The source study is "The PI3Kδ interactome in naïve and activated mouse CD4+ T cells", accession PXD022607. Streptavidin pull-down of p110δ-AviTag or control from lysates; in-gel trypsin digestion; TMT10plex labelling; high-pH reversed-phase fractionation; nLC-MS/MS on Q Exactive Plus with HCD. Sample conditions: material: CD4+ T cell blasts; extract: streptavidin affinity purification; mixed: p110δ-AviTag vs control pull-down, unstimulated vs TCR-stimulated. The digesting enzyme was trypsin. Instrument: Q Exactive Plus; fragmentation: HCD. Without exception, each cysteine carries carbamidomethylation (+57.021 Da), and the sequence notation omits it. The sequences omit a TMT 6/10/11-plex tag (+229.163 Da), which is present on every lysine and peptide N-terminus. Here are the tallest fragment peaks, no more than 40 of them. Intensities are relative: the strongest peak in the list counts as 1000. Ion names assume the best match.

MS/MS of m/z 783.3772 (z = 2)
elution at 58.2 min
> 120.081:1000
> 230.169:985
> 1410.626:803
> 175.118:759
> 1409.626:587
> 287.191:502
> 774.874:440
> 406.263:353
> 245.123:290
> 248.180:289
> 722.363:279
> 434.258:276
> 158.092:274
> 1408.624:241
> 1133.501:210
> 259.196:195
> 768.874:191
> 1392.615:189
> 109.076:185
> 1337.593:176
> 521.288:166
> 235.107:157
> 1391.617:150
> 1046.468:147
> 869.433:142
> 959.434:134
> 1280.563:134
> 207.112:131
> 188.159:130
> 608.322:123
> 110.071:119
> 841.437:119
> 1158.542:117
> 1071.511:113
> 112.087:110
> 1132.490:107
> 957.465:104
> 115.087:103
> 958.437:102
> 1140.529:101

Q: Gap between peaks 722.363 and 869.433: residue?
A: Gap: 147.070 | Match: phenylalanine (F) | Residue mass: 147.068

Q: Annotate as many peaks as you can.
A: 175.118 = y1 +R | 958.437 = y10 | 1132.490 = y12 +SS | 287.191 = b1 +G | 434.258 = b2 +F | 521.288 = b3 +S | 608.322 = b4 +S | 722.363 = b6 +GG | 869.433 = b7 +F | 158.092 = y1-NH3 | 245.123 = y2-NH3 | 259.196 = a1 | 406.263 = a2 | 841.437 = a7 | 207.112 = internal-FS-CO | 235.107 = internal-FS | 112.087 = immonium R-NH3 | 120.081 = immonium F | 230.169 = whole tag

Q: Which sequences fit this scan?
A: GFSSGGFSGGSFSR
Estimated confidence: 0.99
Lower-ranked matches: nothing close

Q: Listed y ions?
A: y1, y10 and y12.

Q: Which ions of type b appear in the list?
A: b1, b2, b3, b4, b6 and b7.

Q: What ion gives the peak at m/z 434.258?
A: m/z 434.258 is assigned as b2, that is, the first 2 residues (GF), charge 1+.